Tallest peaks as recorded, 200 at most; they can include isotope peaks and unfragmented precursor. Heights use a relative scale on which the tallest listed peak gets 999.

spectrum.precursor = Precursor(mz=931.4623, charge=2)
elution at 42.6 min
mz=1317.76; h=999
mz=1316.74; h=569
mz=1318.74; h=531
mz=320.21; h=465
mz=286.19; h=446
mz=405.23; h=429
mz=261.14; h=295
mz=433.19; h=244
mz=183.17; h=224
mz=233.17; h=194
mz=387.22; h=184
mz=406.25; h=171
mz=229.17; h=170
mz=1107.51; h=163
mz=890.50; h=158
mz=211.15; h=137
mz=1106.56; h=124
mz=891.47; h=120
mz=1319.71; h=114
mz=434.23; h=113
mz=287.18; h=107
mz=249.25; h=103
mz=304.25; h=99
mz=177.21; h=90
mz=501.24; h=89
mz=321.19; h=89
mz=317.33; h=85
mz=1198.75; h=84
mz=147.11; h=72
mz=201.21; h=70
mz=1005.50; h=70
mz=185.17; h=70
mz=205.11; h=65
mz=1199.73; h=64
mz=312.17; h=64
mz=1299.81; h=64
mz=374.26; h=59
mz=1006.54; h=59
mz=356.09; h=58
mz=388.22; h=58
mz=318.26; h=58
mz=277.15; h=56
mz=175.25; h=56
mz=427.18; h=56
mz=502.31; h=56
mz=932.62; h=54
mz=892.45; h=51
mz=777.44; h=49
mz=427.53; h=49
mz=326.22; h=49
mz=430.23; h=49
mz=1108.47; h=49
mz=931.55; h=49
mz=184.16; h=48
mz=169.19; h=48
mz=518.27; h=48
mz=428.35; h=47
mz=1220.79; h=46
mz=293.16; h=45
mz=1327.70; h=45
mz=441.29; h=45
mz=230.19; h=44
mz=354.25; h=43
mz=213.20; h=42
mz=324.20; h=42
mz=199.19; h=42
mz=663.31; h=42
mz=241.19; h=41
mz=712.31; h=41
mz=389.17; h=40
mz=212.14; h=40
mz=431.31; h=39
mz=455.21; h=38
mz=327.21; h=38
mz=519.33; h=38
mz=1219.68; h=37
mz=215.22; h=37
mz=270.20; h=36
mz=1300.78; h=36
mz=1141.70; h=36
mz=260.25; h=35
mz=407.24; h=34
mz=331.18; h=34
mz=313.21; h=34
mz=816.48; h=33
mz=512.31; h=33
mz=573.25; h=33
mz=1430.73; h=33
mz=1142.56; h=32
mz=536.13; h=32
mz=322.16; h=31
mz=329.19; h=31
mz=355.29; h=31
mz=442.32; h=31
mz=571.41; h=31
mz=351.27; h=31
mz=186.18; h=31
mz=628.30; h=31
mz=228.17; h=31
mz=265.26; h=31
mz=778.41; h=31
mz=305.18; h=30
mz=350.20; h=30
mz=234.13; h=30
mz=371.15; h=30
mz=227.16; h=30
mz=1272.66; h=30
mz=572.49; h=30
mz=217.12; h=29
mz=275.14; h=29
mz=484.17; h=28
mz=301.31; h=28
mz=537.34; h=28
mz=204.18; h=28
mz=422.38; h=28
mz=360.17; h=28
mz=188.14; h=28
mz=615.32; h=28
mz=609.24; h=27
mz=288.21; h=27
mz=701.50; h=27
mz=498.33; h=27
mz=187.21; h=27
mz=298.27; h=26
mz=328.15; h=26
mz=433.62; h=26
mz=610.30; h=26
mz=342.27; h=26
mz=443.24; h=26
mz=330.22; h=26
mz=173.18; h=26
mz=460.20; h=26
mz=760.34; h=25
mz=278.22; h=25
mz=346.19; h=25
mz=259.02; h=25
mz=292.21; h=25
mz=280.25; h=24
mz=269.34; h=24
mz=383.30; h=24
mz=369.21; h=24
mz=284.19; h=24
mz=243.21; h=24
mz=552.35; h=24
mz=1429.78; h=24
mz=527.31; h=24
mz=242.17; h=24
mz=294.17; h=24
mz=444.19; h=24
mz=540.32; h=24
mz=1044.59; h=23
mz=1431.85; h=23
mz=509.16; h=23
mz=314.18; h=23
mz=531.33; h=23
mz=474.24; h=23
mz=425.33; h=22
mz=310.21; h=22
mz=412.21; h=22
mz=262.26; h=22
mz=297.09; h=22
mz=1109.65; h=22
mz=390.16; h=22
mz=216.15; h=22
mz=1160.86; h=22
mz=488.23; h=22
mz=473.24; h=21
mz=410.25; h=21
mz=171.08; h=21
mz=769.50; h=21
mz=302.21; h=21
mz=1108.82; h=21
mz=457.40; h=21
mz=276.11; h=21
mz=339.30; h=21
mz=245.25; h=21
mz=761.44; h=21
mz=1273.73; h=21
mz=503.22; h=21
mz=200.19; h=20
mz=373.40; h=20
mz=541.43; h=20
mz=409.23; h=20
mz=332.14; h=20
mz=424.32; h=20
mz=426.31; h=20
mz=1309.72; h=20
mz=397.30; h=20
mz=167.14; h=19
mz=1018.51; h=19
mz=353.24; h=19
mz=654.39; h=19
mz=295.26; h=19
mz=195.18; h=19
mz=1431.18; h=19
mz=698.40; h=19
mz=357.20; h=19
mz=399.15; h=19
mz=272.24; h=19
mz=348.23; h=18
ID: IDGFIPITDINTEEER
How sure: 99%
Mods: none | Mass error: -0.3 ppm | Intensity explained: 23% | Protein match: Enolase-phosphatase E1 (LOC411809, A0A7M7L4F2) | Location: 78-93 | Protein's organism: Apis mellifera | Residues whose order the peaks leave open: I1-D2, F4-I5, T12-E14
Peak labels: y1 = 175.25, y2 = 304.25, y5 = 663.31, y6 = 777.44, y7 = 890.50, y8 = 1005.50, y9 = 1106.56, y10 = 1219.68, y11 = 1316.74, b2 = 229.17, b3 = 286.19, y6-NH3 = 760.34, b2-H2O = 211.15, a2 = 201.21, a4 = 405.23, y3 or b4 = 433.19, y6 13C = 778.41

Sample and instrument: The sample was taken from Apis mellifera. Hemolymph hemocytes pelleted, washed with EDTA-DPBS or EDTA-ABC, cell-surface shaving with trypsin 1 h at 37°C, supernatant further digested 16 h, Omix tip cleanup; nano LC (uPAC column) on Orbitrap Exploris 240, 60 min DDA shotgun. Experimental condition: material: hemocytes; extract: cell-surface tryptic shaving peptides. Digestion enzyme: trypsin. Which instrument and fragmentation? Orbitrap Exploris 240 and HCD. Fragment tolerance: 0.5 m/z.